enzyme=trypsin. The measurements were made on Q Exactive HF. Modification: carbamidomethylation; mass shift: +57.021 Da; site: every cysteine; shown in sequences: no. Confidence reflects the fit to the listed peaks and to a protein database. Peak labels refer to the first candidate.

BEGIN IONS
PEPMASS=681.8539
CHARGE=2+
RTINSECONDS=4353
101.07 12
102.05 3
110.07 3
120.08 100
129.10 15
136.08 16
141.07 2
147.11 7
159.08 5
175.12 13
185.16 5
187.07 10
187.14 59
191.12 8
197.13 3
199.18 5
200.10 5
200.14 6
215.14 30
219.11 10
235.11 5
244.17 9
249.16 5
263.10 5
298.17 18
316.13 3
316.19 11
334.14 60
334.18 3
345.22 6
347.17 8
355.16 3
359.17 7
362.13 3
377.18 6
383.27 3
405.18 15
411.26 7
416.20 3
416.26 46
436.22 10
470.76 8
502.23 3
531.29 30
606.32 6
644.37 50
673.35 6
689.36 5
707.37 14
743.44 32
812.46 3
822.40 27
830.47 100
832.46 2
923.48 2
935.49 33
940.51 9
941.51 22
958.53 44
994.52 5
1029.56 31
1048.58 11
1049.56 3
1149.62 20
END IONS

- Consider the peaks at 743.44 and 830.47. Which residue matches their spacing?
  The gap comes to 87.03. The residue that fits is serine (S), residue mass 87.03.

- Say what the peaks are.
  175.12: y1 +R
345.22: y3 +GI
416.26: y4 +A
531.29: y5 +D
644.37: y6 +I
743.44: y7 +V
830.47: y8 +S
958.53: y9 +Q
1029.56: y10 +A
187.07: b2 +AD
334.14: b3 +F
405.18: b4 +A
812.46: y8-H2O
940.51: y9-H2O
941.51: y9-NH3
470.76: y9-H2O++
316.13: b3-H2O
159.08: a2
377.18: a4
191.12: int. FA-CO
200.10: int. AQ
219.11: int. FA
235.11: int. DF-CO
263.10: int. DF
347.17: int. FAQ
101.07: immonium Q
120.08: immonium F

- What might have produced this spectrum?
    ADFAQSVIDAGIR (99%)
Another precursor seems to contribute: TLTIIDTGIGMTK [z=2] - y1 147.11, b2 215.14, b3 316.19, y4 436.22, y6 606.32, y7 707.37, y8 822.40, y9 935.49, y11 1149.62